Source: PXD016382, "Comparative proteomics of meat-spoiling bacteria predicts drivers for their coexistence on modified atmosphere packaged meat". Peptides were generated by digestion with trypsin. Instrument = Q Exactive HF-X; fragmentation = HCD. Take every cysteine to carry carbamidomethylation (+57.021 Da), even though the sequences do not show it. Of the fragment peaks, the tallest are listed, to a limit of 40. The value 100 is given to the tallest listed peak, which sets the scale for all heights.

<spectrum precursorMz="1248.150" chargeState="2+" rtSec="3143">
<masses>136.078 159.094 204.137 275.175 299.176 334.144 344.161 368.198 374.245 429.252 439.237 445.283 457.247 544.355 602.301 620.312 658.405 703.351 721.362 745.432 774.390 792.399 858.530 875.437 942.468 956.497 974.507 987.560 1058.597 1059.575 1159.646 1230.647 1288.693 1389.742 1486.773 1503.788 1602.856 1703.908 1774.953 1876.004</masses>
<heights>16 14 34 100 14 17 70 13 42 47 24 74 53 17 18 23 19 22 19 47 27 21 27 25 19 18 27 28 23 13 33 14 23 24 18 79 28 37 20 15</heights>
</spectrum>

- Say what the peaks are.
  136.08 [Imm-Y] | 204.14 [y2] | 275.18 [y3] | 299.18 [int QGI] | 344.16 [b4] | 374.25 [y4] | 429.25 [a5] | 439.24 [b5-H2O] | 445.28 [y5] | 457.25 [b5] | 544.36 [y6] | 602.30 [b6-H2O] | 620.31 [b6] | 703.35 [b7-H2O] | 721.36 [b7] | 745.43 [y8] | 774.39 [b8-H2O] | 792.40 [b8] | 875.44 [b9-H2O] | 974.51 [b10-H2O] | 987.56 [y10] | 1058.60 [y11] | 1159.65 [y12] | 1288.69 [y13] | 1389.74 [y14] | 1486.77 [y15-NH3] | 1503.79 [y15] | 1602.86 [y16] | 1703.91 [y17] | 1774.95 [y18] | 1876.00 [y19]

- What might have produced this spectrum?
    ASQGIYTATVNTETAELSNVAVAGK - 99%

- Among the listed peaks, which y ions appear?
  y2, y3, y4, y5, y6, y8, y10, y11, y12, y13, y14, y15, y16, y17, y18 and y19.

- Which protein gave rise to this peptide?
  6-phosphogluconolactonase (CNY62_03830, A0A1D2L2R4, Brochothrix thermosphacta), residues 15 to 39.

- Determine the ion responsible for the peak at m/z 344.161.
  The peak at m/z 344.161 is assigned to b4, which represents the first 4 residues (ASQG), charge 1+.